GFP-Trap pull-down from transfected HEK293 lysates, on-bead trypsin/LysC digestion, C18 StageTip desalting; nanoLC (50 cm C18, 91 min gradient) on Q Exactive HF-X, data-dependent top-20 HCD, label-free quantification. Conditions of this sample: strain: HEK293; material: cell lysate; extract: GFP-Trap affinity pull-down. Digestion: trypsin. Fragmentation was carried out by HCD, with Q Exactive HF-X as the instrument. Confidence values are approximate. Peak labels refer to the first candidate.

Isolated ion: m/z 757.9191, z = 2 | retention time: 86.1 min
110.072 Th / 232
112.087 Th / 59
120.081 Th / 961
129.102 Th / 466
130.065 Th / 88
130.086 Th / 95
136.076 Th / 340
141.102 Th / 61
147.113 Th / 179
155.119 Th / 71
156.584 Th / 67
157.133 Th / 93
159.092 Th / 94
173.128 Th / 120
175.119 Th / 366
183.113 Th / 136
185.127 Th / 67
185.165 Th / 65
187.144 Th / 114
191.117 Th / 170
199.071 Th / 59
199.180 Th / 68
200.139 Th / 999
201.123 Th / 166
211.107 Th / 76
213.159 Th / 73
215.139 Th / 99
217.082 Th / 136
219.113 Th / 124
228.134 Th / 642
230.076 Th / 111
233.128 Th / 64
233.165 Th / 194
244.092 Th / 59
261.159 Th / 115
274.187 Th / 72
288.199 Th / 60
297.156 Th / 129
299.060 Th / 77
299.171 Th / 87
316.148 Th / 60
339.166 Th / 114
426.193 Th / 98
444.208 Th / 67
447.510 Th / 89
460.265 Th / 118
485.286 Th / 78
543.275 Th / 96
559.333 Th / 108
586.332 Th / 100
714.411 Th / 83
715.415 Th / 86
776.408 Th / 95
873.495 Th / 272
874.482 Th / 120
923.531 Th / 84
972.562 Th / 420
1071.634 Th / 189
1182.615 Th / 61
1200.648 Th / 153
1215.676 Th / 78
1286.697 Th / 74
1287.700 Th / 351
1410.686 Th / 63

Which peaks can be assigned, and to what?
175.119 [y1 +R]; 274.187 [y2 +V]; 460.265 [y3 +W]; 559.333 [y4 +V]; 873.495 [y7 +NSI]; 972.562 [y8 +V]; 1071.634 [y9 +V]; 1287.700 [y11 +SE]; 228.134 [b2 +NL]; 444.208 [b4 +SE]; 543.275 [b5 +V]; 211.107 [b2-NH3]; 297.156 [b3-H2O]; 426.193 [b4-H2O]; 200.139 [a2]; 316.148 [internal-SEV]; 112.087 [immonium R-NH3]; 159.092 [immonium W]

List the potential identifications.
* NLSEVVNSIVWVR, probability 0.99

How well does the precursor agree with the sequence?
Theoretical m/z 757.9199; mass error -1.1 ppm.

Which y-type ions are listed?
y1, y2, y3, y4, y7, y8, y9 and y11.